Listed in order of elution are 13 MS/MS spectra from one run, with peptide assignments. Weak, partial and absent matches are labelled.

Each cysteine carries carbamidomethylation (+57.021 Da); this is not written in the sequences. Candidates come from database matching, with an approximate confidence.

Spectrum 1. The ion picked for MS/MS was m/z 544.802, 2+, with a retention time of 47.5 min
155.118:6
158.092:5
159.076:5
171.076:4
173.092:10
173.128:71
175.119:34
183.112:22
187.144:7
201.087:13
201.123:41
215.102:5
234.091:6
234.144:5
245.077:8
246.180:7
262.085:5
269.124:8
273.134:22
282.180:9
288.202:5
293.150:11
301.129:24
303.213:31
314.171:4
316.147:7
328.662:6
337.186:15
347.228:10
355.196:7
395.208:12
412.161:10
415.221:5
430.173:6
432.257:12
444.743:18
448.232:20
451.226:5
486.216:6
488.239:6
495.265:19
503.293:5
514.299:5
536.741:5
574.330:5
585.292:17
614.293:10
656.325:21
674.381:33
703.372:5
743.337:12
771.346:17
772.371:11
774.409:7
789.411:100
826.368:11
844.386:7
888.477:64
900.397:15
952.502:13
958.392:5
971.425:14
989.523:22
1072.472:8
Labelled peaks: -
Candidates: none found

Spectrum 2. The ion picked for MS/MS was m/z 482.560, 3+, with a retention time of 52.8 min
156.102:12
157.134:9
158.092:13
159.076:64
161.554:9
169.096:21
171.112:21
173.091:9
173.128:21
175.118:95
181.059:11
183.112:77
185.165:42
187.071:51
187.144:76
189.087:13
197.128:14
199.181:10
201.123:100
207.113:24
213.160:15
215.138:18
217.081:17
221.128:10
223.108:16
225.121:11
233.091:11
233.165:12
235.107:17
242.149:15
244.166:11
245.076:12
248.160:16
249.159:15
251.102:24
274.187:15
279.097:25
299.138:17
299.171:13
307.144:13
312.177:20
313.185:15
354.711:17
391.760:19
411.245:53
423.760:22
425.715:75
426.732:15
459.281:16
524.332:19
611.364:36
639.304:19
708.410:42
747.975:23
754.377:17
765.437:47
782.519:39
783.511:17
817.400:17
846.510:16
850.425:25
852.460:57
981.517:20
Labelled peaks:
175.118 → y1
312.177 → y2
411.245 → y3
299.171 → y5++
852.460 → y8
426.732 → y8++
981.517 → y9
187.071 → b2
158.092 → y1-NH3
159.076 → a2
Candidates:
- ADYDETGPSVVHR, probability 0.85
Elemental formula: C61H92N18O23
Bond coverage: 7 of 12
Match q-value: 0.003

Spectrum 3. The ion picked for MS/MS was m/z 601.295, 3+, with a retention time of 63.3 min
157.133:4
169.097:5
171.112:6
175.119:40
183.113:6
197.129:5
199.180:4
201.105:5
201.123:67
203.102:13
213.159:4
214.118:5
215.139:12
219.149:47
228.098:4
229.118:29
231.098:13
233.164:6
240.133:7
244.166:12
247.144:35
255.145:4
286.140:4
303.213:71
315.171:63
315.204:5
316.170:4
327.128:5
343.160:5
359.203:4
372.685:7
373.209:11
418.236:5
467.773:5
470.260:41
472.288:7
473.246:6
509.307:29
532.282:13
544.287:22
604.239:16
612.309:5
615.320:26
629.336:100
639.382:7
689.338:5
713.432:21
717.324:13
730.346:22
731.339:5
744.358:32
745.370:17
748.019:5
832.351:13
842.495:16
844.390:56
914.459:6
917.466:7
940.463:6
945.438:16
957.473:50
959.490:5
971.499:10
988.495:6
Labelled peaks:
175.119 → y1
303.213 → y2
418.236 → y3
532.282 → y4
629.336 → y5
315.171 → y5++
744.358 → y6
372.685 → y6++
914.459 → y8
229.118 → b2
945.438 → b8
612.309 → y5-NH3
201.123 → a2
171.112 → internal GI
286.140 → internal GID
327.128 → internal DPN
Candidates:
- DLIKEECGIDPNDKR, probability 0.99
Elemental formula: C74H124N22O28S
Bond coverage: 9 of 14
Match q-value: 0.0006

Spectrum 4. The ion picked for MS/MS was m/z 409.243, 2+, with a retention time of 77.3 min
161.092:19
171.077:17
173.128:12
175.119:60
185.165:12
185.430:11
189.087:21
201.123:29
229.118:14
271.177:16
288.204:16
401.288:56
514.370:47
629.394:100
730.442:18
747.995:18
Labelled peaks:
175.119 → y1
288.204 → y2
401.288 → y3
514.370 → y4
629.394 → y5
730.442 → y6
189.087 → b2
271.177 → y2-NH3
171.077 → b2-H2O
161.092 → a2
201.123 → internal DL-CO
229.118 → internal DL
Candidates:
- STDLLIR, probability 0.95
Elemental formula: C35H64N10O12
Bond coverage: 6 of 6
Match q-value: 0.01

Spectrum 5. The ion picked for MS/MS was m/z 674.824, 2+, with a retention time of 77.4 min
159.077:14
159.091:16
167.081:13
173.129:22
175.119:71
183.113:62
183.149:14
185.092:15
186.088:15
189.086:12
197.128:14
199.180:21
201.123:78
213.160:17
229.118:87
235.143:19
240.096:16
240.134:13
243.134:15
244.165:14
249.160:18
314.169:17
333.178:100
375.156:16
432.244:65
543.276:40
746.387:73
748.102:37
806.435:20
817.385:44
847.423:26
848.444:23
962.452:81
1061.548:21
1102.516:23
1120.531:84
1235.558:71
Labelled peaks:
333.178 → y3
432.244 → y4
746.387 → y6
847.423 → y7
962.452 → y8
1120.531 → y10
1235.558 → y11
229.118 → b2
543.276 → y5-NH3
1102.516 → y10-H2O
201.123 → a2
159.077 → internal GT
159.091 → imm(W)
Candidates:
- IDGTDTWQVGEK, probability 0.98
Elemental formula: C58H89N15O22
Bond coverage: 7 of 11
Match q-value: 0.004

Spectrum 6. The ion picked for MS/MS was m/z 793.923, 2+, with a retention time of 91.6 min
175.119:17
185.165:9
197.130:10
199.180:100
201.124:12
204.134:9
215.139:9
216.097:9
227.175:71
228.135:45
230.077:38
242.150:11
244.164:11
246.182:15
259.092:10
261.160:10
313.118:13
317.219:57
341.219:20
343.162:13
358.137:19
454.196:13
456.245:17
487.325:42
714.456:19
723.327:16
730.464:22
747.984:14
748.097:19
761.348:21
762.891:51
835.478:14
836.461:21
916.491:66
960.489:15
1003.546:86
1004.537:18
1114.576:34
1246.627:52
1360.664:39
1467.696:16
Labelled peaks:
246.182 → y2
317.219 → y3
487.325 → y5
714.456 → y7
1003.546 → y10
1246.627 → y12
1360.664 → y13
227.175 → b2
341.219 → b3
456.245 → b4
1114.576 → y11-NH3
199.180 → a2
216.097 → internal QS
228.135 → internal LN
230.077 → internal ND
242.150 → internal GLA
343.162 → internal LND
358.137 → internal NDQ
Candidates:
- LLNDQSSDVQGLAVK, probability 0.99
Elemental formula: C67H115N19O25
Bond coverage: 8 of 14
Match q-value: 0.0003

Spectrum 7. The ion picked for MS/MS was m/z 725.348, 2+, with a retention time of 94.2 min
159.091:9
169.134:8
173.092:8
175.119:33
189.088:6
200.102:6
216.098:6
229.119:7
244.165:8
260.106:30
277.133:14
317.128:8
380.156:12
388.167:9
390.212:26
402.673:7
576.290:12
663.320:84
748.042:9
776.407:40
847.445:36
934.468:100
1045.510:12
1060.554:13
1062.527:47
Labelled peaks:
175.119 → y1
390.212 → y4
576.290 → y5
663.320 → y6
776.407 → y7
847.445 → y8
934.468 → y9
1062.527 → y10
260.106 → b3
388.167 → b4
1045.510 → y10-NH3
216.098 → internal QS
317.128 → internal GMQ
159.091 → imm(W)
Candidates:
- AGMQQSAISWGTGR, probability 0.99
Elemental formula: C60H96N20O20S
Bond coverage: 9 of 13
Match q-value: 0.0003

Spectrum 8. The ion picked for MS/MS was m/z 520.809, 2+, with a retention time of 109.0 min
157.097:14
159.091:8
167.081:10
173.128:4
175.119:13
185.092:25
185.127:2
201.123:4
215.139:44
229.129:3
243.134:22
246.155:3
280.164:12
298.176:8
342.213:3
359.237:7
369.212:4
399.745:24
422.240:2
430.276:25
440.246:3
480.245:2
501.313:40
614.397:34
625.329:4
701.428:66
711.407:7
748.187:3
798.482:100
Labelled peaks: -
Candidates: not identified

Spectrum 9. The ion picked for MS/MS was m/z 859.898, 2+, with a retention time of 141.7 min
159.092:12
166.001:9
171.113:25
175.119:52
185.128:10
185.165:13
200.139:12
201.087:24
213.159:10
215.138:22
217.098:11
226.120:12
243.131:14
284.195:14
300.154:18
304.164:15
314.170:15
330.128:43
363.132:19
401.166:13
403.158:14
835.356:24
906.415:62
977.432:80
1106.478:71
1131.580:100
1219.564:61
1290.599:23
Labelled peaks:
175.119 → y1
304.164 → y2
835.356 → y6
977.432 → y8
1106.478 → y9
1219.564 → y10
1290.599 → y11
171.113 → b2
300.154 → b3
185.128 → internal AL
201.087 → internal AE
215.138 → internal LE-CO
243.131 → internal LE
314.170 → internal EAL
330.128 → internal AEE
401.166 → internal AEEA
Candidates:
- VAEEALEAAEECLER, probability 0.99
Elemental formula: C70H115N19O29S
Bond coverage: 9 of 14
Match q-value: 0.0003

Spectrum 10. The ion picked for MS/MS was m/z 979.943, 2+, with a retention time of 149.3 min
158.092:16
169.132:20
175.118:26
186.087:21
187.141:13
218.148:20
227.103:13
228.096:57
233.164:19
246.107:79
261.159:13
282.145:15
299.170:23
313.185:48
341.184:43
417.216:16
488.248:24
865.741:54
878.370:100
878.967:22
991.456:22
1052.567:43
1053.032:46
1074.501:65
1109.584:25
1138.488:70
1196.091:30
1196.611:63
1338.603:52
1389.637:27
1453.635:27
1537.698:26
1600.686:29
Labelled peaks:
218.148 → y2
878.370 → y8
991.456 → y9
1138.488 → y10
1338.603 → y12
1453.635 → y13
1600.686 → y14
246.107 → b3
1389.637 → y13-CH4SO
228.096 → b3-H2O
341.184 → b4-H2O
488.248 → b5-H2O
233.164 → internal IF-CO
261.159 → internal IF
Candidates:
- SGTIFDSIM(ox)ITDDEAEAK, probability 0.90
Elemental formula: C82H131N19O34S
Bond coverage: 8 of 17
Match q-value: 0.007

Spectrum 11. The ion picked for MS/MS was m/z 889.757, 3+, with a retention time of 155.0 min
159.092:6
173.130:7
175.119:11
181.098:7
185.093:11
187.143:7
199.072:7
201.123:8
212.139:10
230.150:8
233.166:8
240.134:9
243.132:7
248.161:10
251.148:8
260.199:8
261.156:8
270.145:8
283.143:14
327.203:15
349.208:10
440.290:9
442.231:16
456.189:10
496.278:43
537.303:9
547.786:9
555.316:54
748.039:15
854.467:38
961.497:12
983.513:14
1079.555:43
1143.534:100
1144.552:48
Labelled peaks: -
Candidates: no peptide assigned

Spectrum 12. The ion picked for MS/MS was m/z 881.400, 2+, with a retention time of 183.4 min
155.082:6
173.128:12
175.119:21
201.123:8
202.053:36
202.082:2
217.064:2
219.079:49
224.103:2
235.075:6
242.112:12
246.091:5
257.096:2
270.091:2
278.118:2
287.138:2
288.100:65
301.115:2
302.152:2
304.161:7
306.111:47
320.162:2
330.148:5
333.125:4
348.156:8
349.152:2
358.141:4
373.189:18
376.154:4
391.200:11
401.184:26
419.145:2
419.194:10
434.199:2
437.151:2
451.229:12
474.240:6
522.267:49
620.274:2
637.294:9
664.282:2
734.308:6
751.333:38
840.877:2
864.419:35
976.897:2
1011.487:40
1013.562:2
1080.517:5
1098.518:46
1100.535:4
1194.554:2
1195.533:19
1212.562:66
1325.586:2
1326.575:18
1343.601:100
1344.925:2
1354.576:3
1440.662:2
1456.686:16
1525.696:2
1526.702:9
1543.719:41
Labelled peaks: -
Candidates: none found

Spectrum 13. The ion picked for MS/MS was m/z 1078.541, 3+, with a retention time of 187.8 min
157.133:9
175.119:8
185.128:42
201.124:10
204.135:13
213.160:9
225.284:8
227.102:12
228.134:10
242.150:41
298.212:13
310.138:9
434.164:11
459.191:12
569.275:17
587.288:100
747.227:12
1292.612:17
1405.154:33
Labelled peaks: -
Candidates: no reliable match

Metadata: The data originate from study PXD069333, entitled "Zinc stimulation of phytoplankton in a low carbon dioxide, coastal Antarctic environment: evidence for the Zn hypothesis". Sample details: organism: marine phytoplankton community (marine metagenome); material: seawater particulate biomass on GFF filter; setting: coastal Antarctic surface ocean, shipboard incubation; treatment: unamended control. The proteins were cleaved with trypsin. The instrument used was Orbitrap Fusion.